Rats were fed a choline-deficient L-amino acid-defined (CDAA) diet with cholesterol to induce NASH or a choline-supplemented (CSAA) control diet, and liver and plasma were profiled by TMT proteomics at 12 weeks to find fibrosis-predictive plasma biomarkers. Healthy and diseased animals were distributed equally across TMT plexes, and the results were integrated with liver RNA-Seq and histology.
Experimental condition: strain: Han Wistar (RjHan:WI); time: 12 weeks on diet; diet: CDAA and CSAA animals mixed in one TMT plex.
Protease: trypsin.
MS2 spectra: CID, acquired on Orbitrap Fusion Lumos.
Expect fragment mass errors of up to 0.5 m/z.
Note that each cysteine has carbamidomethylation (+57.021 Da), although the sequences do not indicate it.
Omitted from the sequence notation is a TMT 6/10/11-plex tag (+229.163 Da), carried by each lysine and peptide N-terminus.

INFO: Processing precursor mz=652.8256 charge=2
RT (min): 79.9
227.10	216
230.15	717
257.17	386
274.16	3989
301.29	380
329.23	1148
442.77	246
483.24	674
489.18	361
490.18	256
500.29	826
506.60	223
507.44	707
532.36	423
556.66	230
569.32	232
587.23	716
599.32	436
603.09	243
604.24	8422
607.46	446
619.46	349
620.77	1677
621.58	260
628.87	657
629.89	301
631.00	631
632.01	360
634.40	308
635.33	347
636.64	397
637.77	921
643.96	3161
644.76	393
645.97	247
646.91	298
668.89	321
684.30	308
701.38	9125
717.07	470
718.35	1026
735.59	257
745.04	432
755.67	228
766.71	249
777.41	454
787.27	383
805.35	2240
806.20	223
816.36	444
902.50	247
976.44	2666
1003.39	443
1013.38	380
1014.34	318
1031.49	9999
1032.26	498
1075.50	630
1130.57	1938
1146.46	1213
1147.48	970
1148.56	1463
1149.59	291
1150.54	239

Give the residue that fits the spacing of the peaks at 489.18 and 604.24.
The distance between the peaks is 115.06, which fits the residue mass of aspartate (D), 115.03.

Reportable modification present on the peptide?
No, none.

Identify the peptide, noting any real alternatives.
VCDNSPEVR - 99%

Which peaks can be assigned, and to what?
1031.49  b7
701.38  y6
604.24  b3
274.16  y2
643.96  parent-H2O++
976.44  y8
805.35  b5
1130.57  b8
329.23  b1
718.35  b4
500.29  y4
483.24  y4-NH3
777.41  a5
816.36  y7
257.17  y2-NH3
787.27  b5-H2O
301.29  a1
1013.38  b7-H2O
489.18  b2
684.30  y6-NH3
902.50  b6
569.32  y5-H2O
806.20  b5 13C

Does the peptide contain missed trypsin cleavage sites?
The peptide contains none.

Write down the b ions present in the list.
b1, b2, b3, b4, b5, b6, b7 and b8.

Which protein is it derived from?
Importin 5 (Ipo5, A0ABK0LAL4), residues 1059 to 1067.

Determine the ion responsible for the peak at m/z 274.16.
At m/z 274.16: y2, corresponding to the last 2 residues (VR), charge 1+.